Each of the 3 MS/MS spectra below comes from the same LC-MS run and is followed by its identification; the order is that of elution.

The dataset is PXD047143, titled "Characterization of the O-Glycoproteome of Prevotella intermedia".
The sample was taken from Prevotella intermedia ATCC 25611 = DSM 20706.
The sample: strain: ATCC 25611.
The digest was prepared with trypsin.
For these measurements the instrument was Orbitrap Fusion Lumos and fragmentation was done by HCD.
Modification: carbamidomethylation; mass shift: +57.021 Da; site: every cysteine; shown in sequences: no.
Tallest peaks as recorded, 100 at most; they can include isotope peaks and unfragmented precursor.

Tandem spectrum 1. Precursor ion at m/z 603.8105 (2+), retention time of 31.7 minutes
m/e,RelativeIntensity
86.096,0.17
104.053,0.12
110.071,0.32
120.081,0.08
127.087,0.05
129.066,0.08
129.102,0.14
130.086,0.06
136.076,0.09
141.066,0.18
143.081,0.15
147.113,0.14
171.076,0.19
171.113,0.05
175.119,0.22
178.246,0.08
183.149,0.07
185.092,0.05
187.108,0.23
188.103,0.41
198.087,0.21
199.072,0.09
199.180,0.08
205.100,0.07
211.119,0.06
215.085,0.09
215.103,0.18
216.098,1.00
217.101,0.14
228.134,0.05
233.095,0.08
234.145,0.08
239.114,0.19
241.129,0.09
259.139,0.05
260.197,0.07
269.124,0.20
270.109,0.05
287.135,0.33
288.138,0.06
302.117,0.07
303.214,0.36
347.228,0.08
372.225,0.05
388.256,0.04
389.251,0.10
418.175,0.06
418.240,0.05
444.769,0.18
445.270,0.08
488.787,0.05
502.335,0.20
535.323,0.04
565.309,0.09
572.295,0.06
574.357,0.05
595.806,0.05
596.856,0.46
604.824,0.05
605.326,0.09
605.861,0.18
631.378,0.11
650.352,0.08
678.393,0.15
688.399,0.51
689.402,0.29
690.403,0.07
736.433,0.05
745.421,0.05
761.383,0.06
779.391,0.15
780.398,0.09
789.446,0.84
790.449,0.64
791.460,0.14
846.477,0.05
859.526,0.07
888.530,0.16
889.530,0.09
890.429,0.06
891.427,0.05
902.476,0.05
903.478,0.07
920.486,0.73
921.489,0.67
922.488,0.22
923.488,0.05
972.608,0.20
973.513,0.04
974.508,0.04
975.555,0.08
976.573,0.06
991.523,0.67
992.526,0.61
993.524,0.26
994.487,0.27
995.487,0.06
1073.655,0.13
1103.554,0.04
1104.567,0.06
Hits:
- NTAMTGEITLR (99%)
Monoisotopic mass: 1205.6074 Da | Error: -0.8 ppm
Assignments: 216.098: b2 | 789.446: y7 | 920.486: y8 | 921.489: y8 M+1 | 991.523: y9 | 790.449: y7 M+1 | 992.526: y9 M+1 | 688.399: y6 | 188.103: a2 | 287.135: b3 | 689.402: y6 M+1 | 993.524: y9 M+2 | 922.488: y8 M+2 | 175.119: y1 | 198.087: b2-H2O | 502.335: y4 | 269.124: b3-H2O | 86.096: imm(L/I) | 217.101: b2 M+1 | 104.053: imm(M) | 631.378: y5 | 389.251: y3 | 215.085: int. MT-H2O | 199.072: b2-NH3 | 233.095: int. MT | 690.403: y6 M+2 | 205.100: int. MT-CO | 288.138: b3 M+1 | 418.175: b4 | 259.139: a3 | 923.488: y8 M+3 | 902.476: y8-H2O | 372.225: y3-NH3 | 270.109: b3-NH3 | 974.508: y9-H2O M+1 | 973.513: y9-H2O

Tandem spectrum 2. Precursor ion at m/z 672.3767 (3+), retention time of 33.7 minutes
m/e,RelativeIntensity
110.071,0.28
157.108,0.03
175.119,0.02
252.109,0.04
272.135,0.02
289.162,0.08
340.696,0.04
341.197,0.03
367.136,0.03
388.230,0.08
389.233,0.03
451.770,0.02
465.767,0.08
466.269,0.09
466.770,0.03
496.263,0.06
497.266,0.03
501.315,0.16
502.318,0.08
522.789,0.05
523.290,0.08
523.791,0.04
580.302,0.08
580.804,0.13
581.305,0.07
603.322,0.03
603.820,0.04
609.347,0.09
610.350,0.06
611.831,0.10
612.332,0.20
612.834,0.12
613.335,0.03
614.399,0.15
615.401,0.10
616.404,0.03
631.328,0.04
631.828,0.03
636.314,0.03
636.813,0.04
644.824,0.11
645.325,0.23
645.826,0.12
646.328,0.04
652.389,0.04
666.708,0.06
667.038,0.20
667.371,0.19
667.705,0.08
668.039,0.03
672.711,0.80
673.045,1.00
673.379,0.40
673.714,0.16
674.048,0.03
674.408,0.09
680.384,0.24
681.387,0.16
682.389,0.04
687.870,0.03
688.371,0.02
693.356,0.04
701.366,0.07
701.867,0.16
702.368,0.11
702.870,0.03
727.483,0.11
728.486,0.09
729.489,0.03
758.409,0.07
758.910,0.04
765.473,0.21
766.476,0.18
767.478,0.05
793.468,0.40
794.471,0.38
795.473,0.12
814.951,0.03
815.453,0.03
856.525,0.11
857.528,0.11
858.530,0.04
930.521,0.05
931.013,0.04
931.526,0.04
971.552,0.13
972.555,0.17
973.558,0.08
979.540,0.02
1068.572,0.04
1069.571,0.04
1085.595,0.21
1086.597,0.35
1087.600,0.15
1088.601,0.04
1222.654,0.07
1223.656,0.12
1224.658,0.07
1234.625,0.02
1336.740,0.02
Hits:
- RPAGNIAIHNDELILVGGR (99%)
Monoisotopic mass: 2014.1072 Da | Error: +0.5 ppm
Assignments: 793.468: b8 | 794.471: b8 M+1 | 110.071: imm(H) | 680.384: b7 | 1085.595: y10 | 765.473: a8 | 766.476: a8 M+1 | 681.387: b7 M+1 | 501.315: y5 | 614.399: y6 | 971.552: y9 | 795.473: b8 M+2 | 727.483: y7 | 857.528: y8 M+1 | 644.824: b12(2+) | 856.525: y8 | 611.831: y11(2+) | 615.401: y6 M+1 | 466.269: b9(2+) M+1 | 728.486: y7 M+1 | 609.347: b6 | 289.162: y3 | 502.318: y5 M+1 | 465.767: b9(2+) | 388.230: y4 | 580.302: b11(2+) | 701.366: b13(2+) | 1222.654: y11 | 610.350: b6 M+1 | 666.708: parent-NH3(3+) | 496.263: b5 | 522.789: b10(2+) | 767.478: a8 M+2 | 930.521: b9 | 252.109: int. HN | 1068.572: y10-NH3 | 931.526: b9 M+1 | 603.820: y11-NH3(2+) M+1 | 682.389: b7 M+2 | 340.696: b7(2+) | 636.813: b12-NH3(2+) M+1 | 652.389: a7 | 858.530: y8 M+2 | 1069.571: y10-NH3 M+1 | 157.108: y1-H2O | 466.770: b9(2+) M+2 | 341.197: b7(2+) M+1 | 367.136: int. HND | 497.266: b5 M+1 | 616.404: y6 M+2 | 729.489: y7 M+2 | 603.322: y11-NH3(2+) | 389.233: y4 M+1 | 636.314: b12-NH3(2+) | 175.119: y1 | 272.135: y3-NH3

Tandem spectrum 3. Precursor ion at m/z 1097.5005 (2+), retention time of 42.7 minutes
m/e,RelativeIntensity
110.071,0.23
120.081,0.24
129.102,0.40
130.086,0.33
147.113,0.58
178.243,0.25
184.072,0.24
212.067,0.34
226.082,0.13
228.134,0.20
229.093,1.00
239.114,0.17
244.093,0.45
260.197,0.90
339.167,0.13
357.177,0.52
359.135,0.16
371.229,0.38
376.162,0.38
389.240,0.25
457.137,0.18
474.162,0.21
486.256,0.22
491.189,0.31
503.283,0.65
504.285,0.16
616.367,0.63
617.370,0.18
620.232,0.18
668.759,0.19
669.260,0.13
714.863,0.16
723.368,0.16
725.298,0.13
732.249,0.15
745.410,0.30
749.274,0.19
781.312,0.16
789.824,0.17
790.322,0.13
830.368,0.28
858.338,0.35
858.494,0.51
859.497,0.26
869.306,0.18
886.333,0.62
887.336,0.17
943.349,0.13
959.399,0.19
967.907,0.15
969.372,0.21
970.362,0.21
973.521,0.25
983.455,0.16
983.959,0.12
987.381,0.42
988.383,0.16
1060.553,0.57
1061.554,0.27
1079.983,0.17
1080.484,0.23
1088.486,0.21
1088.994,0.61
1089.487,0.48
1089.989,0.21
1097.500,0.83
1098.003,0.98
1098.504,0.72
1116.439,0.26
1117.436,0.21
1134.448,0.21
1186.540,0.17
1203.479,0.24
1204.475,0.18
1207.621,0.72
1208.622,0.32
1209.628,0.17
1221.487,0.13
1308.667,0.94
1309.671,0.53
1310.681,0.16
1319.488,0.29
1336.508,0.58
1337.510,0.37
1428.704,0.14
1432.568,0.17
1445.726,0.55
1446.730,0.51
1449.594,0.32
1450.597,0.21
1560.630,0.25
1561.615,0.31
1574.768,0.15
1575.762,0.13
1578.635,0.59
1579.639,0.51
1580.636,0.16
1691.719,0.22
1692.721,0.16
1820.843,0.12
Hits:
- NNFDEEHTFSDLELNELK (99%)
Monoisotopic mass: 2192.9862 Da | Error: +0.1 ppm
Assignments: 229.093: b2 | 1098.003: parent(2+) M+1 | 1308.667: y11 | 260.197: y2 | 1097.500: parent(2+) | 1098.504: parent(2+) M+2 | 1207.621: y10 | 503.283: y4 | 616.367: y5 | 886.333: b7 | 1088.994: parent-NH3(2+) | 1578.635: b13 | 147.113: y1 | 1336.508: b11 | 1060.553: y9 | 1445.726: y12 | 1309.671: y11 M+1 | 357.177: int. ELN | 1446.730: y12 M+1 | 858.494: y7 | 1579.639: b13 M+1 | 1089.487: parent-NH3(2+) M+1 | 244.093: int. NE | 987.381: b8 | 129.102: y1-H2O | 371.229: y3-H2O | 376.162: b3 | 1337.510: b11 M+1 | 858.338: a7 | 212.067: b2-NH3 | 130.086: y1-NH3 | 1208.622: y10 M+1 | 1449.594: b12 | 1561.615: b13-NH3 | 491.189: b4 | 745.410: y6 | 1319.488: b11-NH3 | 1061.554: y9 M+1 | 859.497: y7 M+1 | 1116.439: b9-H2O | 973.521: y8 | 1560.630: b13-H2O | 389.240: y3 | 120.081: imm(F) | 1203.479: b10-H2O | 110.071: imm(H) | 1691.719: b14 | 486.256: y4-NH3 | 1117.436: b9-H2O M+1 | 969.372: b8-H2O | 1134.448: b9 | 1450.597: b12 M+1 | 474.162: b4-NH3 | 1089.989: parent-NH3(2+) M+2 | 1088.486: parent-H2O(2+) | 970.362: b8-NH3 | 228.134: int. LN | 749.274: b6 | 959.399: b16-NH3(2+) | 668.759: b11(2+) | 617.370: y5 M+1 | 620.232: b5 | 869.306: b7-NH3 | 1204.475: b10-H2O M+1 | 1209.628: y10 M+2 | 887.336: b7 M+1 | 789.824: b13(2+) | 239.114: int. HT | 1432.568: b12-NH3 | 504.285: y4 M+1 | 359.135: b3-NH3 | 781.312: b13-NH3(2+) | 1310.681: y11 M+2 | 723.368: y12(2+) | 988.383: b8 M+1 | 983.455: y16(2+) | 1692.721: b14 M+1 | 1580.636: b13 M+2 | 967.907: b16(2+) | 732.249: b6-NH3 | 1574.768: y13 | 1428.704: y12-NH3 | 1575.762: y13 M+1 | 339.167: int. ELN-H2O | 226.082: int. NE-H2O | 725.298: b12(2+) | 790.322: b13(2+) M+1 | 669.260: b11(2+) M+1 | 1221.487: b10 | 983.959: y16(2+) M+1